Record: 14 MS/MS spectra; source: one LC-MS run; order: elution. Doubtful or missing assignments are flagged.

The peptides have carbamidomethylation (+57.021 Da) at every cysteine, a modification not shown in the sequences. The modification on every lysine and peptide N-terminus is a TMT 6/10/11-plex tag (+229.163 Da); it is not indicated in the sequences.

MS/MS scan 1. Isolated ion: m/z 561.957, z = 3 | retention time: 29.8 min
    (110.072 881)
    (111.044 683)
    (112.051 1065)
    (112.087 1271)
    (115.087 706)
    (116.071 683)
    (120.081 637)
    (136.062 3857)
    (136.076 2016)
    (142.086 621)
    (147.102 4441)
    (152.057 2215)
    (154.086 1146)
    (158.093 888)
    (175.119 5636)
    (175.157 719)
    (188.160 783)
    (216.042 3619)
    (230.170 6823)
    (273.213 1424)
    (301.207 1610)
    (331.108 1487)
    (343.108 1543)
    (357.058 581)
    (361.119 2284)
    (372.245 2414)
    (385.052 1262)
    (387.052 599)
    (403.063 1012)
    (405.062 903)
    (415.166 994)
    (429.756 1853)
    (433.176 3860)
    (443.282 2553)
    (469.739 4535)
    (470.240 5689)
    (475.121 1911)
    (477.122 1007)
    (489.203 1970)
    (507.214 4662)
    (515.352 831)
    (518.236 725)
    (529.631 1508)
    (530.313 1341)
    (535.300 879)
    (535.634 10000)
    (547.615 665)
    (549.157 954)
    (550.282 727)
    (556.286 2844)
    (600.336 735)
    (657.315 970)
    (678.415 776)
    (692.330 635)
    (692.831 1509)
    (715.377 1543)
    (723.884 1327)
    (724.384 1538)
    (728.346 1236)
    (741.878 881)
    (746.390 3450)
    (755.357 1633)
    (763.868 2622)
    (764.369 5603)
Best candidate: AAASTDY[Phospho]YKR 0.75; or AAASTDYY[Phospho]KR 0.25
Ions assigned (best match): y1 at 175.119, y4++ at 469.739, y9++ at 692.330, b1 at 301.207, b2 at 372.245, b3 at 443.282, b4 at 530.313, b6 at 746.390, y1-NH3 at 158.093, y2-NH3 at 515.352, y3-NH3 at 678.415, a1 at 273.213, imm. R-NH3 at 112.087, imm. Y at 136.076, imm. Y(ph) at 216.042, whole tag at 230.170

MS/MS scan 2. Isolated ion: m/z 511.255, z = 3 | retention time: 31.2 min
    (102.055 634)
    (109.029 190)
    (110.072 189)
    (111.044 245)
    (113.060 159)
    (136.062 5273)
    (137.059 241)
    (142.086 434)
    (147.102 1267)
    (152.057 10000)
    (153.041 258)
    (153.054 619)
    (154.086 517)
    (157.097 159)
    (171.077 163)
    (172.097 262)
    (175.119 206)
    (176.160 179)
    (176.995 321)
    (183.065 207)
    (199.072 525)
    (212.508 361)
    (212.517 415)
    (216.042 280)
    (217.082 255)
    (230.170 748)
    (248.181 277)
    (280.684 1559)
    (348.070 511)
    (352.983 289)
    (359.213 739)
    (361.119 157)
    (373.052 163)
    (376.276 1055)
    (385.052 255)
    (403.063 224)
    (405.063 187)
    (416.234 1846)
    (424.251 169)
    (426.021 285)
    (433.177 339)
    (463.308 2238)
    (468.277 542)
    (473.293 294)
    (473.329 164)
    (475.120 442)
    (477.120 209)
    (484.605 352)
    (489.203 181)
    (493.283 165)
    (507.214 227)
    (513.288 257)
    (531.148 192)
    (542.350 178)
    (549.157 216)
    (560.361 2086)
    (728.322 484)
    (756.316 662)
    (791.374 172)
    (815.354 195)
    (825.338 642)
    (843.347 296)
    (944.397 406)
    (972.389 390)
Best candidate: EGPY[Phospho]SEPSK 0.99
Formula: C59[13C]8H105N12[15N]2O24P
Calculated mass: 1530.7373 Da
Ions assigned: y1 at 376.276, y2 at 463.308, y3 at 560.361, y3++ at 280.684, b1 at 359.213, b2 at 416.234, b3 at 513.288, b4 at 756.316, b5 at 843.347, b6 at 972.389, y3-H2O at 542.350, b5-H2O at 825.338, a4 at 728.322, a5 at 815.354, a6 at 944.397, imm. E at 102.055, imm. Y(ph) at 216.042, whole tag at 230.170

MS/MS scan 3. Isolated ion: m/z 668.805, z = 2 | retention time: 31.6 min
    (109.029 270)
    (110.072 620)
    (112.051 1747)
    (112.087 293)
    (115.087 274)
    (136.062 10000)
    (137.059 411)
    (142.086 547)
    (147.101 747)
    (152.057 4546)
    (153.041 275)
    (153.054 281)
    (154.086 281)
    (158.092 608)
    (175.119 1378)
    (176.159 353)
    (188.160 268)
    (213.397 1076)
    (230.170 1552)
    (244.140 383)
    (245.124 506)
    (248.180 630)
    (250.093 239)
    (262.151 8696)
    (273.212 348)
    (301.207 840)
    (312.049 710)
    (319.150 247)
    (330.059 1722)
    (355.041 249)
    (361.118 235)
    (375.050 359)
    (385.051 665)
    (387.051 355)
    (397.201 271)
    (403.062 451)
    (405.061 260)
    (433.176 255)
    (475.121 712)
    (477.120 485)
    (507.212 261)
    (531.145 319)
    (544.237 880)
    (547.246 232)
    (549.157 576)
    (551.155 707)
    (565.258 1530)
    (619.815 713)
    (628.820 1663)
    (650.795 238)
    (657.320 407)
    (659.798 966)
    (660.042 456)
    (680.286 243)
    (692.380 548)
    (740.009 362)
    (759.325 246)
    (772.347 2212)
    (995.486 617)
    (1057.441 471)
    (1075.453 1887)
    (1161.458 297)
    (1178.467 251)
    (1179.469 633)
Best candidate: AY[Phospho]VDTTDSR 0.99
Formula: C50[13C]4H87N13[15N]O23P
Calculated mass: 1335.5911 Da
Ions assigned: y1 at 175.119, y2 at 262.151, b1 at 301.207, b2 at 544.237, b7 at 1075.453, y1-NH3 at 158.092, y2-H2O at 244.140, y2-NH3 at 245.124, b7-H2O at 1057.441, a1 at 273.212, parent-H3PO4++ at 619.815, parent-H2O++ at 659.798, imm. R-NH3 at 112.087, whole tag at 230.170

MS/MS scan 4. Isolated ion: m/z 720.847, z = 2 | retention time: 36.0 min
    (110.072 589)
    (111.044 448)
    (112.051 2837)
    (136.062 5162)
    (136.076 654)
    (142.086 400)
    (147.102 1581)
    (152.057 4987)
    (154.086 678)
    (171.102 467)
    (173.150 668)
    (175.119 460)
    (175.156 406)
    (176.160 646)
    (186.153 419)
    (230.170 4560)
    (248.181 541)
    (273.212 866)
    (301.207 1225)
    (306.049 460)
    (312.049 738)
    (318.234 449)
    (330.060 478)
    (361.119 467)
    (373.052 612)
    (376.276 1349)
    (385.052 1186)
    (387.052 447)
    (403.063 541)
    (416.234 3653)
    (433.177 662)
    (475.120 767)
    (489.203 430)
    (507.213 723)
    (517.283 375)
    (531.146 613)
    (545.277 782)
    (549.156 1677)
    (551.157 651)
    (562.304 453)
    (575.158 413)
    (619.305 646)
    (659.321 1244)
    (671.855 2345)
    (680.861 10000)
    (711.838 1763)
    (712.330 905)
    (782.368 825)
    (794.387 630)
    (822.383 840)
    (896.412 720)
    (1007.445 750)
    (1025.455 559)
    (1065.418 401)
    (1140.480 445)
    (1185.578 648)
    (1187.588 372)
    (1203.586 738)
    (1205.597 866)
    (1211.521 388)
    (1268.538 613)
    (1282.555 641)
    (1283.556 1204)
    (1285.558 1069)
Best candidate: ADENYY[Phospho]K 0.99
Formula: C56[13C]8H96N11[15N]2O22P
Calculated mass: 1439.6740 Da
Ions assigned: y1 at 376.276, y2 at 619.305, y3 at 782.368, y4 at 896.412, y5 at 1025.455, y6 at 1140.480, b1 at 301.207, b2 at 416.234, b3 at 545.277, b4 at 659.321, b5 at 822.383, b6 at 1065.418, y5-H2O at 1007.445, a1 at 273.212, a3 at 517.283, a5 at 794.387, parent-H3PO4++ at 671.855, parent-H2O++ at 711.838, parent-NH3++ at 712.330, imm. Y at 136.076, whole tag at 230.170

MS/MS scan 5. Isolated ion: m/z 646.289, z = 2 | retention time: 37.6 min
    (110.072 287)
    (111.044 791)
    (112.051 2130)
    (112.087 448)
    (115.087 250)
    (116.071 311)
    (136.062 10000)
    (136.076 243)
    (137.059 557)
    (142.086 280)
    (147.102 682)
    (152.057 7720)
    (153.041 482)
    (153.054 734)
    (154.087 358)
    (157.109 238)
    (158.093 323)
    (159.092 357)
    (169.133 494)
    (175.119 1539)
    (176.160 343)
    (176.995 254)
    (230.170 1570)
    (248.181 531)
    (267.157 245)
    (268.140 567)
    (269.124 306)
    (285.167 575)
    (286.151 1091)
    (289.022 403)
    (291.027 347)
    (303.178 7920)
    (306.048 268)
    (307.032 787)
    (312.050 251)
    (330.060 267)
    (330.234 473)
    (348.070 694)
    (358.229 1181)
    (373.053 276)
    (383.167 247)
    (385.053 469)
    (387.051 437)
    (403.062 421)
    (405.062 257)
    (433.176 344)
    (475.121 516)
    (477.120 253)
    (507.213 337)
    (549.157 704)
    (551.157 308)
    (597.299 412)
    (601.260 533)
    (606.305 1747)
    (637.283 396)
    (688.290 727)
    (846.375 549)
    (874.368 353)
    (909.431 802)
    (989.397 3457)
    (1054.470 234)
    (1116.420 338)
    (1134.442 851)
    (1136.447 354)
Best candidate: QY[Phospho]SWDQR 0.99
Formula: C51[13C]4H80N14[15N]O19P
Calculated mass: 1290.5597 Da
Ions assigned: y1 at 175.119, y2 at 303.178, b1 at 358.229, b2 at 601.260, b3 at 688.290, b4 at 874.368, b5 at 989.397, y1-H2O at 157.109, y1-NH3 at 158.093, y2-H2O at 285.167, y2-NH3 at 286.151, a1 at 330.234, a4 at 846.375, parent-H3PO4++ at 597.299, parent-H2O++ at 637.283, imm. R-NH3 at 112.087, imm. Y at 136.076, imm. W at 159.092, whole tag at 230.170

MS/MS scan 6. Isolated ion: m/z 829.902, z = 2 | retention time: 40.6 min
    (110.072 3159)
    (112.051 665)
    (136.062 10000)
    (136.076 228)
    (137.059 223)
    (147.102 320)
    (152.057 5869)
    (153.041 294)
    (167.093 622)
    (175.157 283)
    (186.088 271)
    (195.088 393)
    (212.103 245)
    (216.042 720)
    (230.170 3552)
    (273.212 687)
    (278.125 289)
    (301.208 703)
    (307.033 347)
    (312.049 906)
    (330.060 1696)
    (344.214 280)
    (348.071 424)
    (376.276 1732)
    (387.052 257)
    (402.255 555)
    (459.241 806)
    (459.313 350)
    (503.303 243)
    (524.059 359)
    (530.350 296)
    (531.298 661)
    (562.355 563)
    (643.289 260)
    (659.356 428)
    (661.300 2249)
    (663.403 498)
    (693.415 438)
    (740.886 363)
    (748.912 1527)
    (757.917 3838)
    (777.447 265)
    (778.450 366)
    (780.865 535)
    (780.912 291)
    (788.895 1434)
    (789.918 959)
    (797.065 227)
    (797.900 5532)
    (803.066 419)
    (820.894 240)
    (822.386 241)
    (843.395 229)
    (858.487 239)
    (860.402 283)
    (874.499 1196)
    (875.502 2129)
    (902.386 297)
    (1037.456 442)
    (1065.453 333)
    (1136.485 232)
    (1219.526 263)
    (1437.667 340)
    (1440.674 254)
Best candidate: ATEQY[Phospho]YAM[Oxidation]K 0.85
Formula: C65[13C]8H114N13[15N]2O24PS
Calculated mass: 1657.7829 Da
Ions assigned: y1 at 376.276, b1 at 301.208, b2 at 402.255, b3 at 531.298, b4 at 659.356, b5 at 902.386, b6 at 1065.453, b7 at 1136.485, y2-CH4SO at 459.313, y3-CH4SO at 530.350, y4-CH4SO at 693.415, b8-CH4SO at 1219.526, a1 at 273.212, a3 at 503.303, a6 at 1037.456, parent-H3PO4++ at 780.912, parent-CH4SO++ at 797.900, parent-H2O++ at 820.894, imm. Y at 136.076, imm. Y(ph) at 216.042, whole tag at 230.170

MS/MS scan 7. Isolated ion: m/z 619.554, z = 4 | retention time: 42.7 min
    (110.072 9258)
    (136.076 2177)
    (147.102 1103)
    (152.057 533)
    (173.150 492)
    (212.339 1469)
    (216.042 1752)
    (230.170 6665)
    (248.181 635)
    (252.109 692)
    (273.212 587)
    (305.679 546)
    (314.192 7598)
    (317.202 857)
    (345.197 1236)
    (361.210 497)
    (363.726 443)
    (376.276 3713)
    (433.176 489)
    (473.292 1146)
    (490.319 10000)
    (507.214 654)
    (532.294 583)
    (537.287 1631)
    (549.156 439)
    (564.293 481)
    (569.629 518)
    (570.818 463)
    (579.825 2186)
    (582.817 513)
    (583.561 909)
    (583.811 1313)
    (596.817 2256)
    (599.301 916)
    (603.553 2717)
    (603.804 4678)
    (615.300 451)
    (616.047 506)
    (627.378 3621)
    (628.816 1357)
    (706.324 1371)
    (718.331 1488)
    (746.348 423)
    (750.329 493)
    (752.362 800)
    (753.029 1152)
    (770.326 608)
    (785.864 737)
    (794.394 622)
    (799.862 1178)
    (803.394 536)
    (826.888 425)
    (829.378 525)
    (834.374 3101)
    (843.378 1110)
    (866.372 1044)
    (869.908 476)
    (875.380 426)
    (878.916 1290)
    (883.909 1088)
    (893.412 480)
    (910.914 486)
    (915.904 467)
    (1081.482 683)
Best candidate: DM[Oxidation]YDKEY[Phospho]YSVHNK 0.85; or DM[Oxidation]YDKEYY[Phospho]SVHNK 0.15
Formula: C99[13C]12H167N21[15N]3O35PS
Calculated mass: 2474.1798 Da
Ions assigned (best match): y1 at 376.276, y2 at 490.319, y3 at 627.378, y3++ at 314.192, y4++ at 363.726, b1 at 345.197, b4 at 770.326, b5++ at 564.293, b6++ at 628.816, b7++ at 750.329, b9++ at 875.380, y2-NH3 at 473.292, y3-NH3++ at 305.679, b4-CH4SO at 706.324, b9-H2O++ at 866.372, b10-H2O++ at 915.904, a1 at 317.202, parent-CH4SO++++ at 603.553, parent-NH3++++ at 615.300, int. HN at 252.109, imm. H at 110.072, imm. Y at 136.076, imm. Y(ph) at 216.042, whole tag at 230.170, parent-CH4SO++++ 13C at 603.804

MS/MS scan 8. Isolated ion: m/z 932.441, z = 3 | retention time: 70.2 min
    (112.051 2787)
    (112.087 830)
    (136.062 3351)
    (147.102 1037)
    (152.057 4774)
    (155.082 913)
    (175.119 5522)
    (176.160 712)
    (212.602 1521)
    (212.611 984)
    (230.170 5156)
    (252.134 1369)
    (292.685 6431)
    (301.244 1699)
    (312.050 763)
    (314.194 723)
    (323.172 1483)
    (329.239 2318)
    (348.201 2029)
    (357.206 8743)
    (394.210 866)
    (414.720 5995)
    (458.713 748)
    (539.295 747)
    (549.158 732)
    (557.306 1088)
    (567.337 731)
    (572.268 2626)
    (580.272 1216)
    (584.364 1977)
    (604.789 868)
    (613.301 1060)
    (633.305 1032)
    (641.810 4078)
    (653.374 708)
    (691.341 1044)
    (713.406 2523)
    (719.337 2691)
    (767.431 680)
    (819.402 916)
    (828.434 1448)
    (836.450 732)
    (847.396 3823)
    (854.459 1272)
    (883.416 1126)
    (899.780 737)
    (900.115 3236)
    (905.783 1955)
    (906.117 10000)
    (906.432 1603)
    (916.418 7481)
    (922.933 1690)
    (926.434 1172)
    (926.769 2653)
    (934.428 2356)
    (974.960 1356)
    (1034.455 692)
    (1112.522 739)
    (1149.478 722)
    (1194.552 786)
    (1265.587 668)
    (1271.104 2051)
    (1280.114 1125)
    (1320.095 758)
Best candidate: VY[Phospho]FQSPPGAAGEGPGGADDEGPVRR 0.90
Formula: C115[13C]4H181N33[15N]O42P
Calculated mass: 2794.2915 Da
Ions assigned: y1 at 175.119, y5 at 584.364, y5++ at 292.685, y6 at 713.406, y6++ at 357.206, y7 at 828.434, y7++ at 414.720, y12++ at 613.301, y13++ at 641.810, y21++ at 974.960, y23++ at 1112.522, b1 at 329.239, b2 at 572.268, b3 at 719.337, b4 at 847.396, b5 at 934.428, y2-NH3 at 314.194, y5-NH3 at 567.337, y6-H2O++ at 348.201, y12-NH3++ at 604.789, y13-NH3 at 1265.587, y20-NH3++ at 922.933, b5-H2O at 916.418, a1 at 301.244, a3 at 691.341, a4 at 819.402, a5 at 906.432, parent-H3PO4+++ at 899.780, parent-H2O+++ at 926.434, parent-NH3+++ at 926.769, int. PG at 155.082, int. PPG at 252.134, int. PPGA at 323.172, int. PPGAA at 394.210, imm. R-NH3 at 112.087, whole tag at 230.170

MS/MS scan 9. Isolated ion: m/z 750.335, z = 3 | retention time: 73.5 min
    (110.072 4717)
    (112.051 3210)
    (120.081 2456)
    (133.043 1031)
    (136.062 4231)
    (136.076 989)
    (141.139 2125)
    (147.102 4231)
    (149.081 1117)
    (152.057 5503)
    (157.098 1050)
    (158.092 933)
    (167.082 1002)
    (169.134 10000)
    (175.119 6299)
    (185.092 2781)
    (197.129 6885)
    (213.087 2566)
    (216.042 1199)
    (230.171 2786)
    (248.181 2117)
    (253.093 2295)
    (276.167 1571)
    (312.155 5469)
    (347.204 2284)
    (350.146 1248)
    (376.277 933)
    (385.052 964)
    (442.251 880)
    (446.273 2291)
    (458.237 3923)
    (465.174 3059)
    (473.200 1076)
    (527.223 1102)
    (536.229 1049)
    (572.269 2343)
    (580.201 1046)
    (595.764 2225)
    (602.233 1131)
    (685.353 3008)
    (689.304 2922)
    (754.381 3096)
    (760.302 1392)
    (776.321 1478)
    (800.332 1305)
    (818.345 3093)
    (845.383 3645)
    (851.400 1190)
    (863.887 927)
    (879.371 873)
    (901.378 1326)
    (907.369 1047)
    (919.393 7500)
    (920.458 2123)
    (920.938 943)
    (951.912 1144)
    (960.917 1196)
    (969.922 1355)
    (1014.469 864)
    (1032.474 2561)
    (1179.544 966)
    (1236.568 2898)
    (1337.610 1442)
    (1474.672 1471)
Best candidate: Y[Phospho]VLCPSTTPS[Phospho]PAQPADR 0.50; or Y[Phospho]VLCPSTT[Phospho]PSPAQPADR 0.20; or Y[Phospho]VLCPS[Phospho]TTPSPAQPADR 0.15; or Y[Phospho]VLCPST[Phospho]TPSPAQPADR 0.10
Ions assigned (best match): y1 at 175.119, y4 at 458.237, y7 at 754.381, b1 at 473.200, b2 at 572.269, b3 at 685.353, b4 at 845.383, y1-NH3 at 158.092, y9-H3PO4 at 920.458, imm. C(cam) at 133.043, imm. Y at 136.076, imm. Y(ph) at 216.042, whole tag at 230.171

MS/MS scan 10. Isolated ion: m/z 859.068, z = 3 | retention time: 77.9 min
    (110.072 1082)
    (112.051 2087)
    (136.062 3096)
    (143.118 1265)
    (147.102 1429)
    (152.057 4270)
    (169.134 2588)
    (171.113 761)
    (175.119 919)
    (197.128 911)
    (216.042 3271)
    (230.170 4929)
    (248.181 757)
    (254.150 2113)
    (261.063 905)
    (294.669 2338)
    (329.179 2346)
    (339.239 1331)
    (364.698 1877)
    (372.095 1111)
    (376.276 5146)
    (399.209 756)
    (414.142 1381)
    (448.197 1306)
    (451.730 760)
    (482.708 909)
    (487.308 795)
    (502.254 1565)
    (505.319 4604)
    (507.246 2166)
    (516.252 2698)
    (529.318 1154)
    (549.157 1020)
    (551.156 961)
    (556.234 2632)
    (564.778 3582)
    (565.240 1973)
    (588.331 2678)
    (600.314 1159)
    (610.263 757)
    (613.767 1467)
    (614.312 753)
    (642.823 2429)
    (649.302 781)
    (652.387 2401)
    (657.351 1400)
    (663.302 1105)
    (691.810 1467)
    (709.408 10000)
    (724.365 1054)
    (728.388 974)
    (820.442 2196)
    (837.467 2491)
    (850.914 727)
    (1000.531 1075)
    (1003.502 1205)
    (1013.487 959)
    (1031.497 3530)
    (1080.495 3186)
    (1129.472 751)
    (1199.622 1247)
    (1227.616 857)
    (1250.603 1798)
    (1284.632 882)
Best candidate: RSDS[Phospho]ASSEPVGIY[Phospho]QGFEK 0.98
Formula: C100[13C]8H171N25[15N]2O41P2
Calculated mass: 2574.1810 Da
Ions assigned: y1 at 376.276, y2 at 505.319, y3 at 652.387, y4 at 709.408, y5 at 837.467, y6 at 1080.495, y8 at 1250.603, b3 at 588.331, b3++ at 294.669, b8 at 1129.472, b8++ at 565.240, b9++ at 613.767, b10++ at 663.302, b11++ at 691.810, y2-H2O at 487.308, y5-NH3 at 820.442, b4-H3PO4 at 657.351, b4-H3PO4++ at 329.179, b5-H3PO4 at 728.388, b5-H3PO4++ at 364.698, b6-H2O++ at 448.197, b7-H3PO4++ at 451.730, b8-H3PO4 at 1031.497, b8-H3PO4++ at 516.252, b8-H2O++ at 556.234, b9-H3PO4++ at 564.778, b10-H3PO4 at 1227.616, b10-H3PO4++ at 614.312, b11-H3PO4 at 1284.632, b11-H3PO4++ at 642.823, int. GI-CO at 143.118, int. PV-CO at 169.134, int. GI at 171.113, int. PV at 197.128, int. PVG at 254.150, int. Y[Phospho]Q at 372.095, int. GIY[Phospho] at 414.142, int. PVGIY[Phospho] at 610.263, imm. Y(ph) at 216.042, whole tag at 230.170

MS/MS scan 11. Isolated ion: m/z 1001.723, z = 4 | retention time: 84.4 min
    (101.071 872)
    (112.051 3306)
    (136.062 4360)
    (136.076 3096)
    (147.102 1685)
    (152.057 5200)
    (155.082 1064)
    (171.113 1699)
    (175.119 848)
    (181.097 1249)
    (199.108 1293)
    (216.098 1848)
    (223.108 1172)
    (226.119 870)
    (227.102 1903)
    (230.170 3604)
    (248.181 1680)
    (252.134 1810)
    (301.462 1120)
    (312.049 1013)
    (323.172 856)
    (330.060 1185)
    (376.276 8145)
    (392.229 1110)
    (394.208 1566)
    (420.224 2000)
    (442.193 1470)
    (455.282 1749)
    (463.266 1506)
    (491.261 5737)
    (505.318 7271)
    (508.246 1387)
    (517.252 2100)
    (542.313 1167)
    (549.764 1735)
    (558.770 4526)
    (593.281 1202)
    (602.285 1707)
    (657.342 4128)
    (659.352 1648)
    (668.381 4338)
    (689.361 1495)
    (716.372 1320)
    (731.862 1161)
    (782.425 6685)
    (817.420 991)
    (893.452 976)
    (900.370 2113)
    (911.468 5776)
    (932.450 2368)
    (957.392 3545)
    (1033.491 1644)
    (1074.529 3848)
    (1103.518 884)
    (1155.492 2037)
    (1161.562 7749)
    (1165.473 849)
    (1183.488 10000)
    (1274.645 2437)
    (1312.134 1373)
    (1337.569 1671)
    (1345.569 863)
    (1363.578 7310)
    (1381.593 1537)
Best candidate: GPASDY[Phospho]GPEPTPPGPAAPAGTDTTSQLSYENYEK 0.90
Formula: C167[13C]8H262N39[15N]2O64P
Calculated mass: 4002.8454 Da
Ions assigned: y1 at 376.276, y2 at 505.318, y3 at 668.381, y4 at 782.425, y5 at 911.468, y6 at 1074.529, y7 at 1161.562, y8 at 1274.645, y23++ at 1312.134, b3 at 455.282, b4 at 542.313, b5 at 657.342, b6 at 900.370, b7 at 957.392, b9 at 1183.488, b11 at 1381.593, y5-H2O at 893.452, b9-H2O at 1165.473, b11-H2O at 1363.578, a9 at 1155.492, int. GP at 155.082, int. PT-CO at 171.113, int. PT-H2O at 181.097, int. PT at 199.108, int. SQ at 216.098, int. GPA at 226.119, int. PE at 227.102, int. PPG at 252.134, int. PGPA at 323.172, int. PGPAA at 394.208, int. PPGPA at 420.224, int. PAGTD at 442.193, int. PPGPAA at 491.261, imm. Q at 101.071, imm. Y at 136.076, whole tag at 230.170

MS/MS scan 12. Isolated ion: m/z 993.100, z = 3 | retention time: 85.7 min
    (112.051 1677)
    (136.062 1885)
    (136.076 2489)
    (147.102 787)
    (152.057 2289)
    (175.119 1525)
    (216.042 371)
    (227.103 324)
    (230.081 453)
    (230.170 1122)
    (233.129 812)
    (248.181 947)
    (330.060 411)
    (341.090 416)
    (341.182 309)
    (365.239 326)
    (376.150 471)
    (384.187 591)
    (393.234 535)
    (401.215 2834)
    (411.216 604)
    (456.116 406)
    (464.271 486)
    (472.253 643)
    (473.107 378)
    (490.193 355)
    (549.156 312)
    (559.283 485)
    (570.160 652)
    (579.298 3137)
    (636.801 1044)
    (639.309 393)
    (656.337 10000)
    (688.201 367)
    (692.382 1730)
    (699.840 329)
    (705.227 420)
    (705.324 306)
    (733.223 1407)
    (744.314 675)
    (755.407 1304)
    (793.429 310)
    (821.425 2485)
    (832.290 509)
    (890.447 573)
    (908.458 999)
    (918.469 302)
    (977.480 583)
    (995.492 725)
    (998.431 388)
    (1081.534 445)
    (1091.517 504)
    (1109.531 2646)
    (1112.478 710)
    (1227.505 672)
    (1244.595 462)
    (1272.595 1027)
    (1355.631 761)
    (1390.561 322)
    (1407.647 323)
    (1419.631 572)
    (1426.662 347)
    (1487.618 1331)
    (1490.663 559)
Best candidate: YADIESSNYM[Oxidation]APYDNY[Phospho]VPSAPER 0.99
Formula: C125[13C]4H187N29[15N]O47PS
Calculated mass: 2976.2728 Da
Ions assigned: y1 at 175.119, y3 at 401.215, y4 at 472.253, y5 at 559.283, y6 at 656.337, y7 at 755.407, y8 at 998.431, y9 at 1112.478, y10 at 1227.505, y11 at 1390.561, y12 at 1487.618, y12++ at 744.314, b1 at 393.234, b2 at 464.271, b3 at 579.298, b4 at 692.382, b5 at 821.425, b6 at 908.458, b7 at 995.492, b8 at 1109.531, b9 at 1272.595, b10 at 1419.631, b11 at 1490.663, y3-NH3 at 384.187, y6-NH3 at 639.309, b6-H2O at 890.447, b7-H2O at 977.480, b8-H2O at 1091.517, b10-CH4SO at 1355.631, b11-CH4SO at 1426.662, a1 at 365.239, a5 at 793.429, a8 at 1081.534, a9 at 1244.595, int. PE at 227.103, int. PYD at 376.150, int. DNY[Phospho] at 473.107, int. PYDN at 490.193, int. PYDNY[Phospho] at 733.223, int. PYDNY[Phospho]V at 832.290, imm. Y at 136.076, imm. Y(ph) at 216.042, whole tag at 230.170

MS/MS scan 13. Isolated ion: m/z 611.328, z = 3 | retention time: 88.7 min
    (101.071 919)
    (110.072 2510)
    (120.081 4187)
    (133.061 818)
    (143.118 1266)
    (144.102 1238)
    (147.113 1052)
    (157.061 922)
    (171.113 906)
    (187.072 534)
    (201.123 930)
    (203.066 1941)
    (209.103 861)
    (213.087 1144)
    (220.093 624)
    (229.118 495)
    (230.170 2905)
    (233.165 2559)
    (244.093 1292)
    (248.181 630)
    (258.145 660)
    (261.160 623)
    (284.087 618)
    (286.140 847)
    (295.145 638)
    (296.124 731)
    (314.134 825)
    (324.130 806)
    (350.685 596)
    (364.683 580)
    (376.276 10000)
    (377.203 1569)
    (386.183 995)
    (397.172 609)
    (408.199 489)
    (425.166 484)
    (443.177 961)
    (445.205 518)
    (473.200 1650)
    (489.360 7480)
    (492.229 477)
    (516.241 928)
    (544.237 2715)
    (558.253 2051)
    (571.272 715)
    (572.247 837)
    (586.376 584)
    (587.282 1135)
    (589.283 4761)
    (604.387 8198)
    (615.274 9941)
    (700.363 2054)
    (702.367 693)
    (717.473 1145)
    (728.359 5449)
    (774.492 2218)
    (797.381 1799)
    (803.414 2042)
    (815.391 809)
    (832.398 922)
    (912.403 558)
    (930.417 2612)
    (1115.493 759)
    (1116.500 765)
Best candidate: Y[Phospho]AALSDQGLDIK 0.99
Formula: C73[13C]8H133N16[15N]2O27P
Calculated mass: 1830.9534 Da
Ions assigned: y1 at 376.276, y2 at 489.360, y3 at 604.387, y4 at 717.473, y5 at 774.492, b1 at 473.200, b2 at 544.237, b3 at 615.274, b4 at 728.359, b5 at 815.391, b6 at 930.417, b8 at 1115.493, y3-H2O at 586.376, b5-H2O at 797.381, b6-H2O at 912.403, a1 at 445.205, a2 at 516.241, a3 at 587.282, a4 at 700.363, int. GL-CO at 143.118, int. GL at 171.113, int. LS at 201.123, int. SD at 203.066, int. LD at 229.118, int. DQ at 244.093, int. GLD at 286.140, imm. Q at 101.071, whole tag at 230.170, b8 13C at 1116.500

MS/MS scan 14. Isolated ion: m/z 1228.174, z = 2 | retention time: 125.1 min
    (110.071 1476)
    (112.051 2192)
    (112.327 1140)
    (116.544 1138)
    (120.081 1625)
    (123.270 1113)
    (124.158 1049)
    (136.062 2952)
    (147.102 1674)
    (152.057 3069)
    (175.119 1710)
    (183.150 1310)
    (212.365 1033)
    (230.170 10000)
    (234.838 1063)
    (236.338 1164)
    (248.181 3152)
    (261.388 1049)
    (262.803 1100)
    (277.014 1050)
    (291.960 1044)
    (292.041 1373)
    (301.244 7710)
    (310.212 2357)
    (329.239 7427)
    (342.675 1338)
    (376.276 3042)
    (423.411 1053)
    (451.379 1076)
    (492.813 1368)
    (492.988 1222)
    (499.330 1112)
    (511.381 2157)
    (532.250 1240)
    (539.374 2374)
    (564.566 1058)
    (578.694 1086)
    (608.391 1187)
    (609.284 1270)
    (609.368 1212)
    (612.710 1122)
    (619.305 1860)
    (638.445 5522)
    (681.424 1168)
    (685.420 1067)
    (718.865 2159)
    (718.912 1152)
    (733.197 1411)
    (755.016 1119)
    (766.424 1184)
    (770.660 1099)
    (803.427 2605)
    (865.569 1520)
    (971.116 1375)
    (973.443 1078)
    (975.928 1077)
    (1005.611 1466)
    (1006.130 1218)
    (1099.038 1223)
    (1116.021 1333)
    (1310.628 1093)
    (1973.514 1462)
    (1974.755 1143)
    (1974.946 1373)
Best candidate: VPIVINPNAYDNLAIY[Phospho]K 0.90
Formula: C106[13C]8H182N23[15N]2O32P
Calculated mass: 2454.3329 Da
Ions assigned: y1 at 376.276, y2 at 619.305, y4 at 803.427, b1 at 329.239, b3 at 539.374, b4 at 638.445, b6 at 865.569, a1 at 301.244, a3 at 511.381, int. PIV at 310.212, whole tag at 230.170

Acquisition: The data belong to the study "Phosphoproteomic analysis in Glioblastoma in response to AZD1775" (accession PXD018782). The sample was prepared from Homo sapiens. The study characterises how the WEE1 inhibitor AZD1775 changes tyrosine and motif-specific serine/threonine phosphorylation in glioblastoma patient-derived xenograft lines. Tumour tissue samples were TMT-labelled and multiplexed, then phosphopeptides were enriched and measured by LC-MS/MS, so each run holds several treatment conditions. The sample: strain: patient-derived xenograft line GBM22; material: glioblastoma xenograft tumour tissue; health: glioblastoma; method: TMT6plex labelling. The peptides result from digestion with trypsin. Acquired with HCD fragmentation.